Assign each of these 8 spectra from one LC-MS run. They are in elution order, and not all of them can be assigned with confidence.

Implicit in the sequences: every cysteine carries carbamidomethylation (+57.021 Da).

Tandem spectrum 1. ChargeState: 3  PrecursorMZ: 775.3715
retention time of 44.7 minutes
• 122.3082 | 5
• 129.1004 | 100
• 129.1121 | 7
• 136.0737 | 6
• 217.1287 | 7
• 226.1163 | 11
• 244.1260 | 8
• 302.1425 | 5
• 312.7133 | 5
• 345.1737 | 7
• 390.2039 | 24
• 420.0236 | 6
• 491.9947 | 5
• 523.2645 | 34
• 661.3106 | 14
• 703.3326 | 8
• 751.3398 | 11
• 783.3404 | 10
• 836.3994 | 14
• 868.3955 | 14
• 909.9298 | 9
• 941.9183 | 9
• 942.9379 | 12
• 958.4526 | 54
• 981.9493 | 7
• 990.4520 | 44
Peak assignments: 390.20 -> y4, 661.31 -> y7, 523.26 -> y10^2, 783.34 -> y15^2, 868.40 -> y17^2, 941.92 -> y18^2, 990.45 -> y19^2, 703.33 -> y20^3, 345.17 -> b3, 302.14 -> y3-NH3, 751.34 -> y15-CH4SO^2, 836.40 -> y17-CH4SO^2, 909.93 -> y18-CH4SO^2, 958.45 -> y19-CH4SO^2, 129.11 -> imm(R)
Putative peptide: TDKPFGINGSM(ox)DLRDGVDASGR, probability 60%

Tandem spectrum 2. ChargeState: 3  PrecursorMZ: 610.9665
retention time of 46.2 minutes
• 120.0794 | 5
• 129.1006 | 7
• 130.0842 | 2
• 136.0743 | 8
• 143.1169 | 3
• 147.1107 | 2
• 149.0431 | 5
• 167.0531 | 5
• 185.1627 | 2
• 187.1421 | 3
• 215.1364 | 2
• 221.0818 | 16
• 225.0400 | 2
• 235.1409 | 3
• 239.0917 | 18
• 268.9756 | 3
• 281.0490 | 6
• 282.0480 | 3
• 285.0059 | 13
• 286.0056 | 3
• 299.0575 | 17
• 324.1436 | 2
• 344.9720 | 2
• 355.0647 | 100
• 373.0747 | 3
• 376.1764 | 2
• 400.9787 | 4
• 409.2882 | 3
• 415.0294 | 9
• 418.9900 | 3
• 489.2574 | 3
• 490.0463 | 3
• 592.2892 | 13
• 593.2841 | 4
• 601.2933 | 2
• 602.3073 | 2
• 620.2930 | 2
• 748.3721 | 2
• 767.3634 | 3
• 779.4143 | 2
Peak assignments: 147.11 -> y1, 376.18 -> y4, 489.26 -> y5, 620.29 -> y6, 767.36 -> y7, 129.10 -> y1-H2O, 130.08 -> y1-NH3, 120.08 -> imm(F)
Putative peptide: QRQFTSTGSAFMIGDGK, probability 90%
Residues whose order the peaks leave open: Q1-A10, G14-G16

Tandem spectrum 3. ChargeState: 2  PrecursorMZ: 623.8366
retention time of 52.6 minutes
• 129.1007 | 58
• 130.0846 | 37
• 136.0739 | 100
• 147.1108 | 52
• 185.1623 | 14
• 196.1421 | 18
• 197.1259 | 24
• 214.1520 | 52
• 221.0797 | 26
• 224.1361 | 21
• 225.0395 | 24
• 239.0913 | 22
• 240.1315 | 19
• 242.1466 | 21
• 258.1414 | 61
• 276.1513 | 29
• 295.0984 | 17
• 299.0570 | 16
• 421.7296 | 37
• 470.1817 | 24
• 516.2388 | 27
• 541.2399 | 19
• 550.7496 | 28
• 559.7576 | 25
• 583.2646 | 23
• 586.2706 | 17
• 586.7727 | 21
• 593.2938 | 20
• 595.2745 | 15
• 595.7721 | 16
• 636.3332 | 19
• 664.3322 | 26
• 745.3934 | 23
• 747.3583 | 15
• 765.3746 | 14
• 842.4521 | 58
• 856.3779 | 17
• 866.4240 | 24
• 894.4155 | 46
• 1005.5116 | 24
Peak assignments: 147.11 -> y1, 745.39 -> y6, 842.45 -> y7, 421.73 -> y7^2, 1005.51 -> y8, 242.15 -> b2, 129.10 -> y1-H2O, 130.08 -> y1-NH3, 224.14 -> b2-H2O, 856.38 -> b7-H2O, 214.15 -> a2, 470.18 -> internal PDEQ, 583.26 -> internal PDEQI, 136.07 -> imm(Y)
Putative peptide: QLYPDEQILK, probability 90%
Residues whose order the peaks leave open: Q1-L2, D5-L9

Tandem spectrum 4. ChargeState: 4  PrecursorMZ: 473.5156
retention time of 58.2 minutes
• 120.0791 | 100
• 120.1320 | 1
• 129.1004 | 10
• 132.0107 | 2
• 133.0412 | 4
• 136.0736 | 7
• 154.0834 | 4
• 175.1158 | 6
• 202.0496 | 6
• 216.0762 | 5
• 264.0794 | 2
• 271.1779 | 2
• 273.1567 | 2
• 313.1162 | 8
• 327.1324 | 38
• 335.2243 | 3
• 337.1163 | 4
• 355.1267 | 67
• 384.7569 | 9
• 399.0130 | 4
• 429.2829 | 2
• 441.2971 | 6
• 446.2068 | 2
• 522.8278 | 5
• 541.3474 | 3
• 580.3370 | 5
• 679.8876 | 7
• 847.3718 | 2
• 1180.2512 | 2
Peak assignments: 175.12 -> y1, 541.35 -> y4, 271.18 -> y4^2, 335.22 -> y5^2, 384.76 -> y6^2, 441.30 -> y7^2, 522.83 -> y8^2, 580.34 -> y9^2, 679.89 -> y12^2, 847.37 -> b8, 133.04 -> a1, 264.08 -> a2, 136.07 -> imm(Y)
Putative peptide: CMLKGAADYLVKPLRR, probability 90%
Residues whose order the peaks leave open: C1-K4, G5-A7, P13-R15

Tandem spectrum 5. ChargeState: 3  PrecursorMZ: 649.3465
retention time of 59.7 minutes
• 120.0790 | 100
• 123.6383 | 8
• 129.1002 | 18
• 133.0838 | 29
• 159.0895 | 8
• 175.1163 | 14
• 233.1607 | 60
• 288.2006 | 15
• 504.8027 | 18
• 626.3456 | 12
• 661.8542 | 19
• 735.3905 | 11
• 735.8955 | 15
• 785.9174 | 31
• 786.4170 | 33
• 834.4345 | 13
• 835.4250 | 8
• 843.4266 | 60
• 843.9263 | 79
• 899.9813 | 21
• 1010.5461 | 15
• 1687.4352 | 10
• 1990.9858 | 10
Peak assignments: 175.12 -> y1, 504.80 -> y8^2, 626.35 -> y10^2, 661.85 -> y11^2, 735.39 -> y12^2, 785.92 -> y13^2, 843.43 -> y14^2, 899.98 -> y15^2, 834.43 -> y14-H2O^2, 233.16 -> a2, 120.08 -> imm(F), 735.90 -> y12^2+i, 786.42 -> y13^2+i, 843.93 -> y14^2+i
Putative peptide: FLDTFAQDRTHNLIVR, probability 90%
Residues whose order the peaks leave open: Q7-D8, R9-V15

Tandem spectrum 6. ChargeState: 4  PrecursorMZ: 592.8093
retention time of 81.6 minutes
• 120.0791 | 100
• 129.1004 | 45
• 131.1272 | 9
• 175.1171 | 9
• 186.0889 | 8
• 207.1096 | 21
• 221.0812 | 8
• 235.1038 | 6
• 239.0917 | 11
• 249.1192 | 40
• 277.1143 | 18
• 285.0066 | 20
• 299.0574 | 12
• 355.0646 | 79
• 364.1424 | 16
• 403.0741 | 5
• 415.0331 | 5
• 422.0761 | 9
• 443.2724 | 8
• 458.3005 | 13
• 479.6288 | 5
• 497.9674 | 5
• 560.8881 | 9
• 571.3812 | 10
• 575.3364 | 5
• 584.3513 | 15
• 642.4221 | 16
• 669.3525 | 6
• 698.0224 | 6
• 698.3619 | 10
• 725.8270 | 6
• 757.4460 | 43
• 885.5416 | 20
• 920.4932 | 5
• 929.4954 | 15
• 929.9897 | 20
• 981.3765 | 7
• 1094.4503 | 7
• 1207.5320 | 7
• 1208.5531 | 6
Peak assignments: 175.12 -> y1, 458.30 -> y4, 571.38 -> y5, 642.42 -> y6, 757.45 -> y7, 885.54 -> y8, 443.27 -> y8^2, 929.50 -> y17^2, 698.02 -> y19^3, 277.11 -> b2, 364.14 -> b3, 920.49 -> y17-H2O^2, 249.12 -> a2, 207.11 -> internal SF-CO, 235.10 -> internal SF, 120.08 -> imm(F), 698.36 -> y19^3+i, 929.99 -> y17^2+i
Putative peptide: FESFGDSSREDLIKDAILAVR, probability 90%
Residues whose order the peaks leave open: F1-E2, G5-I13, L18-V20

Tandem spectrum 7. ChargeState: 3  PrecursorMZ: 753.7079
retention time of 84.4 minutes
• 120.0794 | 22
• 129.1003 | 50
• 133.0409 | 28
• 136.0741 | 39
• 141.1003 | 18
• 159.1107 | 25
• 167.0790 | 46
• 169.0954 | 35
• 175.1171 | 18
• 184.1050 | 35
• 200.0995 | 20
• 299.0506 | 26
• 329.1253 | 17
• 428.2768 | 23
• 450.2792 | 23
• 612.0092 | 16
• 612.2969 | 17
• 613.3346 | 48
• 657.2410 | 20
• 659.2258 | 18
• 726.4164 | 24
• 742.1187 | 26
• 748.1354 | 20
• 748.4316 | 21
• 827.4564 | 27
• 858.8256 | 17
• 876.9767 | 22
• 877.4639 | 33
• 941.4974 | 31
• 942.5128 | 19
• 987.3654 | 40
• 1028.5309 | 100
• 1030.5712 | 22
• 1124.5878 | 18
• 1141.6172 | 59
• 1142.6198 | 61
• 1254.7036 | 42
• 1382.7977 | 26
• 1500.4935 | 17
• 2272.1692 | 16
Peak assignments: 175.12 -> y1, 450.28 -> y3, 613.33 -> y4, 726.42 -> y5, 827.46 -> y6, 941.50 -> y7, 1028.53 -> y8, 1141.62 -> y9, 1254.70 -> y10, 1382.80 -> y11, 876.98 -> y15^2, 1124.59 -> y9-NH3, 329.13 -> b3-H2O, 657.24 -> b6-H2O, 987.37 -> b9-H2O, 120.08 -> imm(F), 133.04 -> imm(C(cam)), 136.07 -> imm(Y), 1142.62 -> y9+i
Putative peptide: QMSCPAMAQLLSNTLYFKR, probability 90%
Residues whose order the peaks leave open: Q1-C4, P5-A8, F17-K18

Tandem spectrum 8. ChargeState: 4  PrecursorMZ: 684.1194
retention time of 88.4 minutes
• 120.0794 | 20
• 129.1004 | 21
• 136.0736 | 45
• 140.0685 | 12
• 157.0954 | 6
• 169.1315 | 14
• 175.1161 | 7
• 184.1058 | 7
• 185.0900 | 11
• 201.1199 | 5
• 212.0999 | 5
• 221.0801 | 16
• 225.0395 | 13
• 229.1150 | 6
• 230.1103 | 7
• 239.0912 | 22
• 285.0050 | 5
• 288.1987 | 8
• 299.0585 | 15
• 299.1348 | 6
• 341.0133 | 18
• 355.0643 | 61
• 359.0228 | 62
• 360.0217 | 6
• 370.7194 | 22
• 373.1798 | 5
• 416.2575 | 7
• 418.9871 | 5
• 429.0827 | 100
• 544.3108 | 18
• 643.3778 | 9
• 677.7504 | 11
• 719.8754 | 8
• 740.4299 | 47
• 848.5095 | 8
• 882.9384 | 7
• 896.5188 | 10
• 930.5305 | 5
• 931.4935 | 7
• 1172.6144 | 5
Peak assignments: 175.12 -> y1, 416.26 -> y3, 544.31 -> y4, 643.38 -> y5, 740.43 -> y6, 370.72 -> y6^2, 896.52 -> y8, 1172.61 -> y10, 230.11 -> b2, 212.10 -> b2-H2O, 373.18 -> internal PFQ, 120.08 -> imm(F)
Putative peptide: QTPFQQFKEEVAKEFGVPVQLQR, probability 90%
Residues whose order the peaks leave open: Q1-T2, P3-K13, E14-F15, G16-V17, L21-Q22

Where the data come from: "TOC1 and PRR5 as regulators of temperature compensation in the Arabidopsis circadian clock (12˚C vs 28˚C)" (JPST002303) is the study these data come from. The biological material was derived from Arabidopsis thaliana. Protease: trypsin. Recorded with HCD fragmentation (instrument: Orbitrap Exploris 480).